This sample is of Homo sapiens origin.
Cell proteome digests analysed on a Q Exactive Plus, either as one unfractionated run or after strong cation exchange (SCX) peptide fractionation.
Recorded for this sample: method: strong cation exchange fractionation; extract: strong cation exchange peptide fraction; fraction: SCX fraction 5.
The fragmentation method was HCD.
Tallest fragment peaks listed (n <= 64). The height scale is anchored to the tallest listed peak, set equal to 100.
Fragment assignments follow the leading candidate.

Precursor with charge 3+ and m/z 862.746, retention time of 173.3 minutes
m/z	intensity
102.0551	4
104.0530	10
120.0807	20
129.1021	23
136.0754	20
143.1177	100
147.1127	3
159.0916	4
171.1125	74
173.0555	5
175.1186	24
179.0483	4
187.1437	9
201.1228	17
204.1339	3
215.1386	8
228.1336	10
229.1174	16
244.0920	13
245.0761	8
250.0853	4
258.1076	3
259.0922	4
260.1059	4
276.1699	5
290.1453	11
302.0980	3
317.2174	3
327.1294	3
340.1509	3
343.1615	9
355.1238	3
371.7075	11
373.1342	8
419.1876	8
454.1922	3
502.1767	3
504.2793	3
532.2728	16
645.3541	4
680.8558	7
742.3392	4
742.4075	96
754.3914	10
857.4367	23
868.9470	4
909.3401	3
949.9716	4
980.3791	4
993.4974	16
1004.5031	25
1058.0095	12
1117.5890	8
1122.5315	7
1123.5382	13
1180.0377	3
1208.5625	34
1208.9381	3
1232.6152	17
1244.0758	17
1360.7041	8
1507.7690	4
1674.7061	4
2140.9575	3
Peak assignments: 175.1186 is y1 +R | 290.1453 is y2 +D | 419.1876 is y3 +E | 532.2728 is y4 +I | 645.3541 is y5 +I | 742.4075 is y6 +P | 371.7075 is y6++ | 857.4367 is y7 +D | 1004.5031 is y8 +F | 1117.5890 is y9 +L | 1232.6152 is y10 +D | 1360.7041 is y11 +K | 680.8558 is y11++ | 1507.7690 is y12 +F | 754.3914 is y12++ | 949.9716 is y15++ +YEV | 993.4974 is y16++ +S | 1058.0095 is y17++ +E | 1122.5315 is y18++ +E | 1180.0377 is y19++ +D | 1208.5625 is y20++ +G | 1244.0758 is y21++ +A | 171.1125 is b2 +VA | 228.1336 is b3 +G | 343.1615 is b4 +D | 980.3791 is b9 | 454.1922 is b5-H2O | 143.1177 is a2 | 173.0555 is GD internal | 201.1228 is EV-CO internal | 229.1174 is EV internal | 244.0920 is AGD internal | 245.0761 is DE internal | 259.0922 is EE internal | 276.1699 is FK internal | 302.0980 is GDE internal | 373.1342 is AGDE internal | 504.2793 is EVFK internal | 102.0551 is immonium E | 120.0807 is immonium F | 136.0754 is immonium Y
Hits: {"VAGDEESYEVFKDLFDPIIEDR": "confident"}
Formula: C116H172N26O41
Intensity explained: 85%
Backbone bonds with an ion: 20 of 21
Taxon: Homo sapiens
Order not fixed by the main ion series: Y8-E9